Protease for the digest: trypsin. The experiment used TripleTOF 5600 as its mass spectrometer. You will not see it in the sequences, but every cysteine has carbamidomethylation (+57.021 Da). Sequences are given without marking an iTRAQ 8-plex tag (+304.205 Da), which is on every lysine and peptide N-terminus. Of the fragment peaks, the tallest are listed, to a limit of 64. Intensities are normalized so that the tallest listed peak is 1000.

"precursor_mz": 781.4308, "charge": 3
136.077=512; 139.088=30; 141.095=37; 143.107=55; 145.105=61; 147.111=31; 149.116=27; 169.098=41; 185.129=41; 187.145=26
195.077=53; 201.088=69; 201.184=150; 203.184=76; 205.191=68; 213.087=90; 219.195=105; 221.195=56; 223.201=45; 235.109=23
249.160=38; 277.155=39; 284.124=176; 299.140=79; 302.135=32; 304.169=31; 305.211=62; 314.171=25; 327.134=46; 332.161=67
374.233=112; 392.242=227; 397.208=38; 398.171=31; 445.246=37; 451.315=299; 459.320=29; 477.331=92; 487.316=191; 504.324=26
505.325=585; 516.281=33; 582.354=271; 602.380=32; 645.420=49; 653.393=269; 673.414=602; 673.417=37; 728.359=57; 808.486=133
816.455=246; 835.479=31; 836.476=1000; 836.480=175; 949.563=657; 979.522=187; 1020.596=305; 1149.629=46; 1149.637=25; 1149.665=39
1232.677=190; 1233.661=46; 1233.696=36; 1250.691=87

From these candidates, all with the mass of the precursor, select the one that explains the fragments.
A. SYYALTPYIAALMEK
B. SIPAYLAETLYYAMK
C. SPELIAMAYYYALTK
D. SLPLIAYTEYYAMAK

SIPAYLAETLYYAMK, labeled B.

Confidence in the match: confident
Fragment ions: 136.08 = imm. Y; 169.10 = int PA; 185.13 = int LA; 201.09 = int AE; 235.11 = int AY; 249.16 = int YL-CO; 277.16 = int YL; 284.12 = int AET-H2O; 299.14 = int YY-CO; 302.14 = int AET; 305.21 = intact tag; 314.17 = int LAE; 327.13 = int YY; 332.16 = int PAY; 392.24 = b1; 398.17 = int YYA; 445.25 = int IPAY; 451.32 = y1; 477.33 = a2; 487.32 = b2-H2O; 505.33 = b2; 516.28 = int PAYLA; 582.35 = y2; 602.38 = b3; 645.42 = a4; 653.39 = y3; 673.42 = b4; 808.49 = a5; 816.46 = y4; 836.48 = b5; 949.56 = b6; 979.52 = y5; 1020.60 = b7; 1149.64 = b8; 1232.68 = b9-H2O; 1250.69 = b9